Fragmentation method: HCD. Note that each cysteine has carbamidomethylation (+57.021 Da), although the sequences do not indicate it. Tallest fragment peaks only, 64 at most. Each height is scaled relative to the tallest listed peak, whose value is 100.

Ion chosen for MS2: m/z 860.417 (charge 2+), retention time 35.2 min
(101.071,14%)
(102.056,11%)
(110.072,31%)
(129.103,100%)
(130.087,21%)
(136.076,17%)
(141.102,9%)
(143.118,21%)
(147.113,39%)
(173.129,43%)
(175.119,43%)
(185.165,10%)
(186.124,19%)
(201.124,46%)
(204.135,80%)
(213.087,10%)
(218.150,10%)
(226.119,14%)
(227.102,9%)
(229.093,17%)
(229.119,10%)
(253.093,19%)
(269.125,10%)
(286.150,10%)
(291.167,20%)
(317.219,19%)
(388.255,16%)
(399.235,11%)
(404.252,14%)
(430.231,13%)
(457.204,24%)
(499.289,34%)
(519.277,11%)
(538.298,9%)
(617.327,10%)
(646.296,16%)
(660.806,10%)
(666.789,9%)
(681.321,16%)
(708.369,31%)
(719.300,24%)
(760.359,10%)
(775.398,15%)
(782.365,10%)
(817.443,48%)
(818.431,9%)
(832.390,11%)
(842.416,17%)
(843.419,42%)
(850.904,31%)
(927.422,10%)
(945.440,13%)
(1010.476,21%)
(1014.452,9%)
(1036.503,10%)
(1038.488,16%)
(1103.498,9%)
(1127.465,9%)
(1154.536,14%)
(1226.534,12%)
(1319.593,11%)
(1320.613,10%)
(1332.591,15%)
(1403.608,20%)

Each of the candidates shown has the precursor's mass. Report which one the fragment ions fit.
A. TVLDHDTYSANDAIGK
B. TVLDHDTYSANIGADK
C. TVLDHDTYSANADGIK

Choice A (TVLDHDTYSANDAIGK).

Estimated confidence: 99%
Labelled peaks:
y1-H2O 129.103
y2 204.135
b2 201.124
a2 173.129
y1 147.113
H immonium 110.072
y1-NH3 130.087
b13 1403.608
y2-H2O 186.124
y3 317.219
Y immonium 136.076
b6 681.321
y12(2+) 646.296
y4 388.255
y8 775.398
b12 1332.591
y11 1154.536
b8 945.440
b8-H2O 927.422
y14(2+) 760.359
b7 782.365
y6 617.327
b10 1103.498
b9-H2O 1014.452
b12(2+) 666.789